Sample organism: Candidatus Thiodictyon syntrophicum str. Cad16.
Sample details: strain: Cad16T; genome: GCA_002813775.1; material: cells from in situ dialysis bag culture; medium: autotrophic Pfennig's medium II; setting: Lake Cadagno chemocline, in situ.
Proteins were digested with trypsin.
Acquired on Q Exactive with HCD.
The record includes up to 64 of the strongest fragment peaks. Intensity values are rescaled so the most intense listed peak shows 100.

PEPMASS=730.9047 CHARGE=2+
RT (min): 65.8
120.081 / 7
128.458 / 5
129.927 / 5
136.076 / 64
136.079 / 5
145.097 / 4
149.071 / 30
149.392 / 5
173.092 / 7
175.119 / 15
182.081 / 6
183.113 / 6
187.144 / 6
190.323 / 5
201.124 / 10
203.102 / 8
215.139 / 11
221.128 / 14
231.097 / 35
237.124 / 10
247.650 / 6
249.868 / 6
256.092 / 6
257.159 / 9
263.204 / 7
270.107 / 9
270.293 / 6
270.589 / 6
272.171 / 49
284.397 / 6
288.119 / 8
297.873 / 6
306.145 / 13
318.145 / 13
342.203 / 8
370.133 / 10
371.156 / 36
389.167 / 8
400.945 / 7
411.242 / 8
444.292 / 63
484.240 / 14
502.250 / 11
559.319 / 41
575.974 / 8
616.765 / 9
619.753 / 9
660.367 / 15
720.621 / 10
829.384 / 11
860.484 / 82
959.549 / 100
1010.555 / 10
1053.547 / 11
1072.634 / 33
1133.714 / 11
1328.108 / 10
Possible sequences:
  TEGTIVSITDGIVR (99%)
PTMs: none
Calculated mass: 1459.7882 Da
Backbone bonds with an ion: 9 of 13
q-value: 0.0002
Taxon: Candidatus Thiodictyon
Observed mass: 1459.795 Da
Fragment annotation:
y1 +R 175.119
y4 +GIV 444.292
y5 +D 559.319
y6 +T 660.367
y8 +SI 860.484
y9 +V 959.549
y10 +I 1072.634
b2 +TE 231.097
b3 +G 288.119
b4 +T 389.167
b5 +I 502.250
y2-17 257.159
b3-18 270.107
b4-18 371.156
b5-18 484.240
a2 203.102
internal-SI-18 183.113
internal-TI-28 187.144
internal-SI 201.124
internal-TI 215.139